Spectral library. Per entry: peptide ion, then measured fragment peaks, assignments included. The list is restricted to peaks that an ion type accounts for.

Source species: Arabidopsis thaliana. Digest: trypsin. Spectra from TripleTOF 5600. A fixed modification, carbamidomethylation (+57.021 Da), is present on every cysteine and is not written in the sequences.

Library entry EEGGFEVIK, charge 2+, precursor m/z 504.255
147.113 29 y1
241.084 39 b2-H2O
260.193 23 y2
355.124 20 b4-H2O
359.264 23 y3
391.158 10 internal-EGGF
488.310 23 y4
502.185 13 b5-H2O
631.238 13 b6-H2O
692.402 20 y6
730.295 7 b7-H2O
749.414 100 y7
878.456 13 y8
Estimated probability: 0.99

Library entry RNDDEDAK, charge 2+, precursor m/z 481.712
129.102 17 y1-H2O
130.086 11 y1-NH3
147.112 14 y1
218.149 25 y2
254.125 8 b2-NH3
271.150 7 b2
369.151 11 b3-NH3
386.175 26 b3
484.178 25 b4-NH3
501.205 44 b4
577.252 2 y5
602.252 9 a5
613.222 6 b5-NH3
630.245 20 b5
728.250 13 b6-NH3
745.273 100 b6
788.300 5 y7-H2O
816.311 19 b7
Estimated probability: 0.99

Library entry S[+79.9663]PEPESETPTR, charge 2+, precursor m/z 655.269
175.116 1 y1
199.107 5 internal-TP
265.056 7 b2
296.125 40 b3-H3PO4
314.134 3 internal-PES
356.190 2 y3-NH3
373.221 13 y3
394.103 10 b3
457.246 2 y4-NH3
474.263 5 y4
544.223 3 internal-PESET
603.320 2 y5
606.285 37 parent-H3PO4²⁺
646.273 2 parent-H2O²⁺
672.326 3 y6-H2O
690.342 16 y6
801.368 3 y7-H2O
819.373 5 y7
898.435 3 y8-H2O
899.414 1 y8-NH3
916.441 100 y8
1045.480 1 y9
Estimated probability: 0.99

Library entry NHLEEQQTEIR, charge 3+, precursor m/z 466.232
110.072 24 imm H
175.118 37 y1
252.110 100 b2
288.197 74 y2
365.190 41 b3
417.254 18 y3
518.298 49 y4
628.346 37 y5-H2O
629.317 26 y5-NH3
646.350 43 y5
757.378 12 y6-NH3
879.397 6 b7
Estimated probability: 0.99